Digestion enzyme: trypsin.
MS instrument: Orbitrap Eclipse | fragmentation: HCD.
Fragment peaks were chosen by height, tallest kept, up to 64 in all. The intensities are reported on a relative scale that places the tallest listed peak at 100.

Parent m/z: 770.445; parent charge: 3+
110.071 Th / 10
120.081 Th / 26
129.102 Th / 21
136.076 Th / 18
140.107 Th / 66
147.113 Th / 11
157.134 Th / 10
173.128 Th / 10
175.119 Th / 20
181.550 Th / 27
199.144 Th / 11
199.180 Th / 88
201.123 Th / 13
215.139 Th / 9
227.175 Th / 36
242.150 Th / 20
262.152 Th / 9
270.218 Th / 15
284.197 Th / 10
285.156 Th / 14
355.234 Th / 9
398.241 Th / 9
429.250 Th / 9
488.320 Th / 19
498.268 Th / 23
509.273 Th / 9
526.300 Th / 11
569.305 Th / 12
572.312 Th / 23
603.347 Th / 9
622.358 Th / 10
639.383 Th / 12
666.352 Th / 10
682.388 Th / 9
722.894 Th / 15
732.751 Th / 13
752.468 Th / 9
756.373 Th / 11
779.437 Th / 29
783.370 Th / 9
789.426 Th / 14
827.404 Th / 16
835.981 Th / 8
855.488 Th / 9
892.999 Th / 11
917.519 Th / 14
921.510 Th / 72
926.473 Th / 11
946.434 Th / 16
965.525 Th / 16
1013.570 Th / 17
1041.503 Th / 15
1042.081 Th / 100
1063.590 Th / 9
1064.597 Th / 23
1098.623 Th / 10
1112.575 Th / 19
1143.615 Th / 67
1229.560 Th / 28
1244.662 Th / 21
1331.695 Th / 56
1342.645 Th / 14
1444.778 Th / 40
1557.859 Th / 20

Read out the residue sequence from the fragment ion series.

Taking the precursor at m/z 770.445 with its charge of 3+, we get a neutral mass of 2308.313 Da.

y ladder (C-terminus first), start = water + proton (19.018):
y1 175.119: +156.101 = R
y2 262.152: +87.033 = S
y4 488.320: +226.168 = perhaps L/I + L/I
y5 603.347: +115.027 = D
y6 789.426: +186.079 = W
y7 917.519: +128.093 = K
y9 1143.615: +226.096 = a mass that would fit E + P
y10 1244.662: +101.047 = T
y11 1331.695: +87.033 = S
y12 1444.778: +113.083 = L/I
y13 1557.859: +113.081 = L/I
Last y ion to MH+: 751.46 = residues not identified by this step

b series, read from the N-terminus, starting from a proton (1.007):
b2 227.175: +226.168 = perhaps L/I + L/I
b3 284.197: +57.022 = G
b? 639.383: +355.186 = residues not identified by this step
b? 752.468: +113.085 = L/I

So far the sequence reads (226.168 Da)G(355.186 Da)LLLST(226.096 Da)KWD(226.168 Da)SR, with masses in place of the unread parts. I and L are not distinguished.

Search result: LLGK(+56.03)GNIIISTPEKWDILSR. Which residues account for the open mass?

The gap of 226.168 is LL, calculated 226.168.
The gap of 355.186 is K(+56.03)GN, calculated 355.186.
The gap of 226.096 is PE, calculated 226.095.
The gap of 226.168 is IL, calculated 226.168.
Its calculated mass is 2308.315 Da, and the precursor gives 2308.313.

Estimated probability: 90%
Identified fragments: internal IS-CO = 173.128 | y1 = 175.119 | a2 = 199.180 | internal IS = 201.123 | b2 = 227.175 | internal GK(+56.03) = 242.150 | y2 = 262.152 | b3 = 284.197 | internal GNI = 285.156 | internal LGK(+56.03) = 355.234 | internal GNII = 398.241 | y4 = 488.320 | y9++ = 572.312 | y5 = 603.347 | b6-NH3 = 622.358 | b6 = 639.383 | y11++ = 666.352 | y12++ = 722.894 | y19+++ = 732.751 | b7 = 752.468 | y13++ = 779.437 | y6 = 789.426 | y14++ = 835.981 | y15++ = 892.999 | y7 = 917.519 | y16++ = 921.510 | y17++ = 1013.570 | y18++ = 1042.081 | y19++ = 1098.623 | y9 = 1143.615 | y10 = 1244.662 | y11 = 1331.695 | y12 = 1444.778 | y13 = 1557.859